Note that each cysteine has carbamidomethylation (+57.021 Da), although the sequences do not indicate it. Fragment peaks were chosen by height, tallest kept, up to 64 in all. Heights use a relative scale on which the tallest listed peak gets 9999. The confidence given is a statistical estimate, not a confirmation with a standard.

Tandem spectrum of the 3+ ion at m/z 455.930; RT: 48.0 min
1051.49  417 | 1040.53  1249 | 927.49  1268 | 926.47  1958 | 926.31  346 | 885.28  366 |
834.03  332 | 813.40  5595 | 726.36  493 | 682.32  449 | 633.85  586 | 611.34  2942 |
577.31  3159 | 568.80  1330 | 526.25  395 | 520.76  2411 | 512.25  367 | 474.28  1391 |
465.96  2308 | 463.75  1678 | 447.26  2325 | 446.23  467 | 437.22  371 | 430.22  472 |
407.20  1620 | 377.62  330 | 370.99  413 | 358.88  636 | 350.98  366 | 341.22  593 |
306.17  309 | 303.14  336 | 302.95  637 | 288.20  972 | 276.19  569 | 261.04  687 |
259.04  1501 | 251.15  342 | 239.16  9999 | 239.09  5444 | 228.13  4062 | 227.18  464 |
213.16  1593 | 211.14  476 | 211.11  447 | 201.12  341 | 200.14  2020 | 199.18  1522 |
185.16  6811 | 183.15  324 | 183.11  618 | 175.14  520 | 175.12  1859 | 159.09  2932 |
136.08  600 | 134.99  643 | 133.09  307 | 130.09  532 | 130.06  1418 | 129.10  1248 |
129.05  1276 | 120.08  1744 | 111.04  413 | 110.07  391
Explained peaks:
| m/z | ion |
|---|---|
| 175.12 | y1 |
| 288.20 | y2 |
| 474.28 | y3 |
| 611.34 | y4 |
| 306.17 | y4²⁺ |
| 726.36 | y5 |
| 813.40 | y6 |
| 407.20 | y6²⁺ |
| 463.75 | y7²⁺ |
| 1040.53 | y8 |
| 520.76 | y8²⁺ |
| 577.31 | y9²⁺ |
| 633.85 | y10²⁺ |
| 213.16 | b2 |
| 512.25 | y8-NH3²⁺ |
| 568.80 | y9-NH3²⁺ |
| 185.16 | a2 |
| 183.11 | internal IS-H2O |
| 199.18 | internal IL-CO |
| 200.14 | internal LN-CO |
| 201.12 | internal IS |
| 227.18 | internal IL |
| 228.13 | internal LN |
| 341.22 | internal ILN |
| 110.07 | imm. H |
| 159.09 | imm. W |
Leading candidate: VILNISDHWIR (90%)
Elemental formula: C63H100N18O16
Calculated mass: 1364.7565 Da
Share of listed intensity explained: 53%
Cleavages seen: 10 of 10
Observed mass: 1364.768 Da

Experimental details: The biological material was derived from Homo sapiens. Fragmented by HCD.